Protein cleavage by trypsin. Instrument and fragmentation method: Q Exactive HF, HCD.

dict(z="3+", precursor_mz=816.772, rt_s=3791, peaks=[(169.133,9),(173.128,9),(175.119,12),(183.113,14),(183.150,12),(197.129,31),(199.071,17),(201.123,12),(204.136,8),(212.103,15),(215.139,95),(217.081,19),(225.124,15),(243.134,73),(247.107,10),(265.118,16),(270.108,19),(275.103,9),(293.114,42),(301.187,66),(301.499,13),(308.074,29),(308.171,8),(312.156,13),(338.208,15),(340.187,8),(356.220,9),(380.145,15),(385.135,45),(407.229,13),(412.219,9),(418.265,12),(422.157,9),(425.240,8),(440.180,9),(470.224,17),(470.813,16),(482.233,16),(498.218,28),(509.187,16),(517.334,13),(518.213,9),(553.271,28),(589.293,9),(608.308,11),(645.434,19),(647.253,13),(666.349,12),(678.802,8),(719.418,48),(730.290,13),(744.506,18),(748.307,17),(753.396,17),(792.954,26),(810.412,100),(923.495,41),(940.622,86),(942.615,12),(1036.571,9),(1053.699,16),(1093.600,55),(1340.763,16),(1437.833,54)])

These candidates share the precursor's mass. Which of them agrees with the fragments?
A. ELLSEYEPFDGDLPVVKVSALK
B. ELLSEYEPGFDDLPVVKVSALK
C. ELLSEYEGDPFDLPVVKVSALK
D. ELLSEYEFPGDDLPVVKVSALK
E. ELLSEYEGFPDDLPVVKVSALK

Best fit: D

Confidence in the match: 0.99
Explained peaks: a2 215.139, y9 940.622, b2 243.134, y14 1437.833, y14^2 719.418, int. PGDD 385.135, int. PGDDL 498.218, y15^2 792.954, int. PGD 270.108, y6 645.434, y7 744.506, int. SEYE 509.187, y9^2 470.813, y10 1053.699, y13 1340.763, b2-H2O 225.124, int. SEY 380.145, b3-H2O 338.208, y5 517.334, y4-NH3^2 201.123, y4 418.265, int. EYE 422.157, int. YEF 440.180, b3 356.220, b4-H2O 425.240
Another precursor seems to contribute: M[+15.9949]C[+57.0215]PIETPEGPNIGLIGSLASYGR, 3+, precursor 816.74. Ions: y1 175.119, b2 308.074, y4 482.233, b4 518.213, y5 553.271, b5 647.253, y8 810.412, y9 923.495, y11 1093.600